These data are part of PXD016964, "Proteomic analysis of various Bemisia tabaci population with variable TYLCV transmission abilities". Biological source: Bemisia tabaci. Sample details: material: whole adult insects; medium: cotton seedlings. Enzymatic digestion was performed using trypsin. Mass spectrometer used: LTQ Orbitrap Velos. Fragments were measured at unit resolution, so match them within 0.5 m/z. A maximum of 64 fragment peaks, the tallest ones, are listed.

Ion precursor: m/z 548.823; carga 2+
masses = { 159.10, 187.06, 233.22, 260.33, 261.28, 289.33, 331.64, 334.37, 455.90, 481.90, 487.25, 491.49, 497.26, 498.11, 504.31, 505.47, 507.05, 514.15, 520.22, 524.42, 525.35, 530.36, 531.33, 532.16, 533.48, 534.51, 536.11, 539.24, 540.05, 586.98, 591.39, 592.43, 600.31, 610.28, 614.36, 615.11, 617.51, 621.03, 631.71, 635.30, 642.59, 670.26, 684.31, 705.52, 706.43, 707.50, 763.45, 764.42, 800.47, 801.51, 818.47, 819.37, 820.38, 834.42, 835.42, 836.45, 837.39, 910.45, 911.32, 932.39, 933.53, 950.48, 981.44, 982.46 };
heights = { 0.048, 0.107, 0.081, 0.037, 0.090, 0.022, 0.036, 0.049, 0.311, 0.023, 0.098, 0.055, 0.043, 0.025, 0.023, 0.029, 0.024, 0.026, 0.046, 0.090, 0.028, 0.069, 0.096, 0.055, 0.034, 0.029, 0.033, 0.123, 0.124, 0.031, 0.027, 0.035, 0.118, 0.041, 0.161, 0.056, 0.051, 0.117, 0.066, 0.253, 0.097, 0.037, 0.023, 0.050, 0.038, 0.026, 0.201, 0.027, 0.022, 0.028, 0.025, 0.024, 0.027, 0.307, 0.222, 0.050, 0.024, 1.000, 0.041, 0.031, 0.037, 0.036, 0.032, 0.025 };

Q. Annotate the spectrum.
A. [(159.10, "a2"), (187.06, "b2"), (455.90, "y7++"), (487.25, "y4"), (497.26, "b4"), (540.05, "p-H2O++"), (600.31, "y5"), (610.28, "b5"), (763.45, "y6"), (764.42, "y6 iso1"), (820.38, "b7-NH3"), (910.45, "y7"), (911.32, "y7 iso1"), (932.39, "b8-H2O"), (933.53, "b8-NH3"), (950.48, "b8")]

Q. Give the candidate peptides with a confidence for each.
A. SVFYLNLLK, 0.99